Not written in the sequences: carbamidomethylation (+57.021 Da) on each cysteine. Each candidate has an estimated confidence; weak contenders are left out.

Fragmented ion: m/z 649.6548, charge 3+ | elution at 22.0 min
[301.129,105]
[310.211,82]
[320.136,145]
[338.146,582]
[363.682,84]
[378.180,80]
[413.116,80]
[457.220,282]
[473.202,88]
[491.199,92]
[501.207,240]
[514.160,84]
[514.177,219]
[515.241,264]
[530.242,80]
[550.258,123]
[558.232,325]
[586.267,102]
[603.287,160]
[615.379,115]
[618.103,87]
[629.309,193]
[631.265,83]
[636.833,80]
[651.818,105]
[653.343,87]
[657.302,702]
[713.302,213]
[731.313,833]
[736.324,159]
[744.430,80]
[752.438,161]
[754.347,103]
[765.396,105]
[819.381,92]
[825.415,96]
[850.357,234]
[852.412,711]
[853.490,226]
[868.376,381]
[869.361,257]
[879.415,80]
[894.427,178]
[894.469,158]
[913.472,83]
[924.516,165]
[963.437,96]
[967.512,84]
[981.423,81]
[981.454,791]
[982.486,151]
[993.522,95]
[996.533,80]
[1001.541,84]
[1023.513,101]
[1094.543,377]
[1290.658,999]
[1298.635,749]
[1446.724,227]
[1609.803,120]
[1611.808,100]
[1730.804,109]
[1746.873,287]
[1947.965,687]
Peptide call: AEHYGVPVILHTDHCAK
ID confidence: 0.99
Alternative assignments: none found
PTMs: only the fixed ones
Precursor mass error: -2.2 ppm
Matched intensity: 52%
Bonds covered: 12 of 16
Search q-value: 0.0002
Source protein: Fructose-bisphosphate aldolase class 2 (fbaA, P0AB72)
Organism: Escherichia coli
Measured neutral mass: 1945.943 Da
What each peak is: 378.180 = y3 +CAK, 515.241 = y4 +H, 731.313 = y6 +TD, 868.376 = y7 +H, 981.454 = y8 +L, 1094.543 = y9 +I, 1290.658 = y11 +PV, 1609.803 = y14 +YGV, 1746.873 = y15 +H, 338.146 = b3 +AEH, 501.207 = b4 +Y, 558.232 = b5 +G, 657.302 = b6 +V, 754.347 = b7 +P, 713.302 = y6-H2O, 850.357 = y7-H2O, 963.437 = y8-H2O, 636.833 = y11-H2O^2+, 320.136 = b3-H2O, 301.129 = int. HY, 310.211 = int. PVI, 457.220 = int. HYGV, 491.199 = int. HTDH

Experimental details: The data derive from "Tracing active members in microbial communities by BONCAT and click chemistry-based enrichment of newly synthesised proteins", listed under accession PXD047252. Species in the dataset: Saccharomyces cerevisiae and Escherichia coli str. K-12 substr. W3110. Sample details: extract: newly synthesised protein eluate (amino acid-blocked streptavidin beads). Digest: trypsin. Which instrument? Bruker Daltonics timsTOF series.